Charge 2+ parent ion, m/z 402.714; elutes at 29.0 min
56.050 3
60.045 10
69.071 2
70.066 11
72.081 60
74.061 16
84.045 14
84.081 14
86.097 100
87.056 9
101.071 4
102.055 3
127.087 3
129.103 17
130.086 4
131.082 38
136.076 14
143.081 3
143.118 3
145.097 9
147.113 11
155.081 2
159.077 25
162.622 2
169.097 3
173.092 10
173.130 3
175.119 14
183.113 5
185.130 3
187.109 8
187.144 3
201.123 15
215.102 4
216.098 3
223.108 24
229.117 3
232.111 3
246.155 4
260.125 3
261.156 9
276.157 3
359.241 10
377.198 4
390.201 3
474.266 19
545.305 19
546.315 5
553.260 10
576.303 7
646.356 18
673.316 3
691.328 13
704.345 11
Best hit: SATADIAR, 0.99
PTMs: none
Formula: C32H57N11O13
Intensity explained: 51%
Source protein: H(+)-transporting two-sector ATPase (VAT2, B8CBV3)
Fragment annotation:
ion	m/z
imm. L/I	86.097
a(2)	131.082
b(2)	159.077
y(4)	474.266
y(5)	545.305
y(6)	646.356
imm. T	74.061
internal DI-CO	201.123
y(1)	175.119
internal AT	173.092
y(3)	359.241
a(1)	60.045
internal AT-CO	145.097
y(2)	246.155
internal DI	229.117
internal IA	185.130
b(3)	260.125
internal AT-H2O	155.081

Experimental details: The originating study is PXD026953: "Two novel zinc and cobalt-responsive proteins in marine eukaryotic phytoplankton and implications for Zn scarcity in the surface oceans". Experimental condition: organism: Thalassiosira pseudonana; strain: CCMP1335; material: whole cells; treatment: zinc added (no cobalt); time: log phase; medium: EDTA-buffered trace metal seawater medium. enzyme=trypsin. MS used: Q Exactive.